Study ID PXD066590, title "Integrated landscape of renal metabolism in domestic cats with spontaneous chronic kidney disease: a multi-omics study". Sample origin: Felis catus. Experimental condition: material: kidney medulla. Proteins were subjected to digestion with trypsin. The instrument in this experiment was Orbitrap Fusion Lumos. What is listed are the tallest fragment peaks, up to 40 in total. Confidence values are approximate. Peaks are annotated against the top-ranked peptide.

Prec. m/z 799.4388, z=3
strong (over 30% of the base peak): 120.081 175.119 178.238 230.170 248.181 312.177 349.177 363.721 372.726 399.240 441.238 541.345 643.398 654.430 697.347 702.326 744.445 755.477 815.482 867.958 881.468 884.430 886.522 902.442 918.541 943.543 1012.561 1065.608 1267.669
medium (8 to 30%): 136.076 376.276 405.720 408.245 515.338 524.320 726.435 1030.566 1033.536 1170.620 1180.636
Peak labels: y(5) (541.345) | y(11) (1267.669) | Imm-F (120.081) | y(8) (918.541) | b(9)-H2O (1012.561) | y(7) (755.477) | b(4) (643.398) | b(6) (815.482) | b(7) (886.522) | whole tag (230.170) | y(6) (654.430) | y(1) (175.119) | y(9) (1065.608) | b(5) (744.445) | b(8) (943.543) | y(10) (1180.636) | b(5)-H2O (726.435) | b(3) (515.338) | Imm-Y (136.076) | b(9) (1030.566) | y(5)-NH3 (524.320)
First choice: (tmt)-LTAQTAAGSVSDFYTLPVGIR
Confidence: near certain
Modified residues: a TMT 6/10/11-plex tag on the N-terminus | Elemental formula: C105[13C]4H175N26[15N]O33 | Theoretical neutral mass: 2395.2950 Da | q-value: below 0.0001 | Protein match: Beta-glucuronidase (GUSB, O97524) | Protein positions: 306-326 | Organism: Felis catus